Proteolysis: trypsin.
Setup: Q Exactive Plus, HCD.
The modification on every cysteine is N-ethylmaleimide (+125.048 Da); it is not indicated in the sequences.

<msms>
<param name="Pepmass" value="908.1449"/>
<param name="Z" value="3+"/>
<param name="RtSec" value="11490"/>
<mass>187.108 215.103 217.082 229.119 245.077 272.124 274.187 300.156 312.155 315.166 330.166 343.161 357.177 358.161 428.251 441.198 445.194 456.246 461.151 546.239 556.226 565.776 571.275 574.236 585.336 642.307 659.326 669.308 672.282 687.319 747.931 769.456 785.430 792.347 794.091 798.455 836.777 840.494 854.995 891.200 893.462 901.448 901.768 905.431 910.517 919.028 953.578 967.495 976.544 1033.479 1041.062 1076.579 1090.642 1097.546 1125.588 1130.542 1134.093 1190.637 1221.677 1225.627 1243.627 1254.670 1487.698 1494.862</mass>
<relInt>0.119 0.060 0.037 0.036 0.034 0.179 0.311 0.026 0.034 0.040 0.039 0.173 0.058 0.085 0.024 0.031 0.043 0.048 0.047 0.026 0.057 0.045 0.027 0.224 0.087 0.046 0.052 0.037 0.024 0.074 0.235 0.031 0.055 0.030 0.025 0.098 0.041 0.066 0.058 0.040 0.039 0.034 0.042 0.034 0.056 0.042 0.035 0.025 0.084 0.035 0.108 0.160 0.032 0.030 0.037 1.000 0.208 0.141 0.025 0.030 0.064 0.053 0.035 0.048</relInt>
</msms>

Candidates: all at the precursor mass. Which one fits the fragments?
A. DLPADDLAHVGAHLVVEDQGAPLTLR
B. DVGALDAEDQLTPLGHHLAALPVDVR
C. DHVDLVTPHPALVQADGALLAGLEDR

B; DVGALDAEDQLTPLGHHLAALPVDVR.

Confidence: near certain
Annotation: y2 at 274.19; y14 2+ at 747.93; y21 2+ at 1134.09; b3 at 272.12; b4 at 343.16; y20 2+ at 1076.58; y22 2+ at 1190.64; a2 at 187.11; y19 2+ at 1041.06; y15 2+ at 798.46; y5 at 585.34; y18 2+ at 976.54; y8 at 840.49; b2 at 215.10; internal DQL at 357.18; y16 2+ at 855.00; y17-NH3 2+ at 910.52; y24 2+ at 1254.67; y14 at 1494.86; b5 at 456.25; b7 at 642.31; y17 2+ at 919.03; y24 3+ at 836.78; a4 at 315.17; y21-NH3 2+ at 1125.59; internal LD at 229.12; y9 at 953.58; internal PVD at 312.16; internal ED at 245.08; y10 at 1090.64; y7 at 769.46; b6 at 571.28; internal ALD at 300.16; a5 at 428.25
Another precursor seems to contribute: TDIDEIPGALCGFQGR, 2+, precursor 908.93. Ions: b2 at 217.08; b3 at 330.17; b4 at 445.19; b5 at 574.24; b6 at 687.32; y6 at 792.35; y7 at 905.43; y10 at 1130.54; y11 at 1243.63; y13 at 1487.70